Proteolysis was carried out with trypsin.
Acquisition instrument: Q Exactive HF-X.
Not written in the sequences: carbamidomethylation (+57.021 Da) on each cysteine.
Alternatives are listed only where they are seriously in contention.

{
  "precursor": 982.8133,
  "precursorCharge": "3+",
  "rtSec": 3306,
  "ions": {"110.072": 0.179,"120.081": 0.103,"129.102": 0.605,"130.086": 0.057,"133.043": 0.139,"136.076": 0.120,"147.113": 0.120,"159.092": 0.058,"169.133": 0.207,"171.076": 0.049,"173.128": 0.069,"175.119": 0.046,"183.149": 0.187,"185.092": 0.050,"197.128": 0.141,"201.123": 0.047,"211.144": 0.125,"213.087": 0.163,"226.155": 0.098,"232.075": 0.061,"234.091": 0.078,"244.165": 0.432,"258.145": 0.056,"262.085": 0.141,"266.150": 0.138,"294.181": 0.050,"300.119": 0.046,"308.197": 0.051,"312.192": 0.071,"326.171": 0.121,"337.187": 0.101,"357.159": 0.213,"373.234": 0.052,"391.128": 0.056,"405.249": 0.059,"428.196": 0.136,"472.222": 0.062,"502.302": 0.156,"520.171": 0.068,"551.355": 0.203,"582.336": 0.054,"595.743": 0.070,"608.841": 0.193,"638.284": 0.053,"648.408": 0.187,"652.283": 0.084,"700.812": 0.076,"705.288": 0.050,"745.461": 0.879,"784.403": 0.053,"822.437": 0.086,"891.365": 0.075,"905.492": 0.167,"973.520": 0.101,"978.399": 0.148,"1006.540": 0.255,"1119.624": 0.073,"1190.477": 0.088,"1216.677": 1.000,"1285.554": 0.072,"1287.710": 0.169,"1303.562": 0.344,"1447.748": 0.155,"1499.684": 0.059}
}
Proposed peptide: CTEEGKWSPDLPVCAPITCPPPPIPK
Chance of being right: 99%
Formula: C131H204N32O39S3 | Theoretical neutral mass: 2945.4126 Da | Precursor mass error: +1.9 ppm | Explained intensity: 88% | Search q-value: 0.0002 | Neutral mass: 2945.418 Da | Order not shown by the fragments: C1-T2, G5-K6, P9-D10, P22-I24
Ion assignments: {"y1-H2O": 129.10, "y1-NH3": 130.09, "a1": 133.04, "y1": 147.11, "imm W": 159.09, "internal-PV-CO": 169.13, "internal-LP-CO": 183.15, "internal-SP": 185.09, "internal-PV": 197.13, "internal-LP": 211.14, "internal-PD": 213.09, "y2-H2O": 226.16, "internal-CA": 232.08, "a2": 234.09, "y2": 244.17, "b2": 262.09, "internal-PIT-H2O": 294.18, "internal-SPD": 300.12, "internal-PPI": 308.20, "internal-PIT": 312.19, "internal-PDL": 326.17, "internal-PVC": 357.16, "y7++": 373.23, "b3": 391.13, "internal-PPPI": 405.25, "internal-PVCA": 428.20, "internal-PITC": 472.22, "internal-PPPPI": 502.30, "b4": 520.17, "y5": 551.36, "b10++": 595.74, "y11++": 608.84, "y6": 648.41, "b11++": 652.28, "b12++": 700.81, "b6": 705.29, "y7": 745.46, "y15++": 822.44, "b7": 891.37, "y8": 905.49, "b8": 978.40, "y9": 1006.54, "y10": 1119.62, "b10": 1190.48, "y11": 1216.68, "b11-H2O": 1285.55, "y12": 1287.71, "b11": 1303.56, "y13": 1447.75, "b13": 1499.68}